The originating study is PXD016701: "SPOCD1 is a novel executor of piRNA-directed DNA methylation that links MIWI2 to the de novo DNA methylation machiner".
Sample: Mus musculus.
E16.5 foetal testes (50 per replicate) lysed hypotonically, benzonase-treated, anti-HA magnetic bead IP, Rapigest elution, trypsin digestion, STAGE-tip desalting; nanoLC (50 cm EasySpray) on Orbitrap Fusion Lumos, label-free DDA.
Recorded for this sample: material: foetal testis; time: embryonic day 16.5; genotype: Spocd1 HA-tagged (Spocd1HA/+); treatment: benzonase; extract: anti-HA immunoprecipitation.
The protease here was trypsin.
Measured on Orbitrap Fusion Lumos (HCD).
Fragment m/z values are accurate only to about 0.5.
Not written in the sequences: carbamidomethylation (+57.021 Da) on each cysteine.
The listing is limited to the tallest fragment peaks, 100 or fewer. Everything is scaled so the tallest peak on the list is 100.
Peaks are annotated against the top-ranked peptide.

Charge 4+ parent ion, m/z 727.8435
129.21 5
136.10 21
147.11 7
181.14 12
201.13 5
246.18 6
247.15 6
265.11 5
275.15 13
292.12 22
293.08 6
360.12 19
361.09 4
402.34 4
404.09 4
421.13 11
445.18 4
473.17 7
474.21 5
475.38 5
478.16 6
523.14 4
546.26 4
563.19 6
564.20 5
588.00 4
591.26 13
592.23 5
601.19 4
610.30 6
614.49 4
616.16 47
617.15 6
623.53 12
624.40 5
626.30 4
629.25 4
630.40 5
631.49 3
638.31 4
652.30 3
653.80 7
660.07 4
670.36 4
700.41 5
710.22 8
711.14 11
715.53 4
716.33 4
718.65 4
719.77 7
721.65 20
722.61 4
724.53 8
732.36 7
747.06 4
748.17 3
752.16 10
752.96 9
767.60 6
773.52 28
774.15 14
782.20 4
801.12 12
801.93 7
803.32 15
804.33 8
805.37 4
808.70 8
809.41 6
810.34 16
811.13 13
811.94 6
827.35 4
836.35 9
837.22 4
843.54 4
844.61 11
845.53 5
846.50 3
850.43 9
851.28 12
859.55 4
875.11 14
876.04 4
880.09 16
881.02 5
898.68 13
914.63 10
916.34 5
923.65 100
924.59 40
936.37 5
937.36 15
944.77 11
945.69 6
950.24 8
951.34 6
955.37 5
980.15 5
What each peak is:
- y1, 147.11
- y2, 246.18
- y10++, 623.53
- y14++, 810.34
- y15++, 875.11
- y16++, 923.65
- b2, 292.12
- b4, 478.16
- b5, 591.26
- b7, 803.32
- b8, 950.24
- y16-H2O++, 914.63
- b2-NH3, 275.15
- y5 or y16+++, 616.16
- Y immonium, 136.10
- b5 isotope, 592.23
- b7 isotope, 804.33
- b8 isotope, 951.34
Likeliest peptide: YQADIPDM[Oxidation]LPEGDSDEREQSKLEVK (high, 99%)
Mods: oxidation on M8
Formula: C122H194N32O48S
Calculated monoisotopic mass: 2907.3444 Da
Share of listed intensity explained: 36%
Cleavages seen: 11 of 24
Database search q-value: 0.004
Precursor neutral mass: 2907.345 Da